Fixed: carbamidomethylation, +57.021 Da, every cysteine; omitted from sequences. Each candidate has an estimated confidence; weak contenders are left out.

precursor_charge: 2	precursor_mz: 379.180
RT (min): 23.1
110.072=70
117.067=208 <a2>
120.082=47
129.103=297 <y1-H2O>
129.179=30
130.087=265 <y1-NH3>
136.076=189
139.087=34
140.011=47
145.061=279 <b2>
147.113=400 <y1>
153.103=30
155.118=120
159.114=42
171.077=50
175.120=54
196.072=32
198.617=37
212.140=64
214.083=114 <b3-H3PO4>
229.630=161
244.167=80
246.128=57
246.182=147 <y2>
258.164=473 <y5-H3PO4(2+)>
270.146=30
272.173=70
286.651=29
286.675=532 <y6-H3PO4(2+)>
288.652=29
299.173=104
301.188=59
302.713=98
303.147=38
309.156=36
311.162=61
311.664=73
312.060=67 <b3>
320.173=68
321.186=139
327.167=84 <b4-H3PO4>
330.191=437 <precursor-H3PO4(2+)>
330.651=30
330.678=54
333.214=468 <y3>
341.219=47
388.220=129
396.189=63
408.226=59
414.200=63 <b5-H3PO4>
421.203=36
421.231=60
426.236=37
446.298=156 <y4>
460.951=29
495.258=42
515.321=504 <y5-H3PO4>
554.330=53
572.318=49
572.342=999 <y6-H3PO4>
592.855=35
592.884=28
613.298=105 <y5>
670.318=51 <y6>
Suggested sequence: SGS(+79.97)ISVK - 0.99
Calculated monoisotopic mass: 756.3419 Da
Explained intensity: 67%
Cleavages seen: 6 of 6
Protein's organism: Homo sapiens
Observed mass: 756.345 Da

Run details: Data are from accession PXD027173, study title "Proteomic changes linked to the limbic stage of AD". Sample from Homo sapiens. Experimental condition: material: brain tissue, perirhinal cortex; clinical group: Alzheimer's disease (Braak stage III-IV); extract: Fe(III)-IMAC phosphopeptide enrichment. Enzyme: trypsin. Instrument used: Q Exactive HF. Fragmentation used: HCD.